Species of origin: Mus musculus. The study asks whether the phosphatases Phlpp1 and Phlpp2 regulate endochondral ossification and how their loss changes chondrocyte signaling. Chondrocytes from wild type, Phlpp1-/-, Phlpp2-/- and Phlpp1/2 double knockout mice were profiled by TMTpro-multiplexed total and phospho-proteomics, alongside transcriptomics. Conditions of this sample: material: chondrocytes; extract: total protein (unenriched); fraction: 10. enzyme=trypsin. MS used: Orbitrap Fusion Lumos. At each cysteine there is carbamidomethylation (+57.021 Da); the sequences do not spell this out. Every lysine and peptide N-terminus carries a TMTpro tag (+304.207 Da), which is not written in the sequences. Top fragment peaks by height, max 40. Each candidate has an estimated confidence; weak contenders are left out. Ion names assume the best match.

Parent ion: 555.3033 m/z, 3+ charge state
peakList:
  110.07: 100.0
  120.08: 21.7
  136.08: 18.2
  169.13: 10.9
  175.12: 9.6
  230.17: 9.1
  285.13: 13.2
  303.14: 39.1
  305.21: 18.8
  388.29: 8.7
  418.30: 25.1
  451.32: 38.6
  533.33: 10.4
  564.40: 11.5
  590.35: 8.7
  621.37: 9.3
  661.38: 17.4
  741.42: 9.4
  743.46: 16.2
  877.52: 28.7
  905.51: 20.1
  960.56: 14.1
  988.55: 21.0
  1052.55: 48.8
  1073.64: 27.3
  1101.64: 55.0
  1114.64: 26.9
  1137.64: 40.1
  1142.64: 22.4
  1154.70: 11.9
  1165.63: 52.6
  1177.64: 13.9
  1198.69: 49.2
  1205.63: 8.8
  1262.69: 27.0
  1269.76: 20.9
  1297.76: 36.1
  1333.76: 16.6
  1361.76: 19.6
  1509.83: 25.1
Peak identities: none
Shortlist: not identified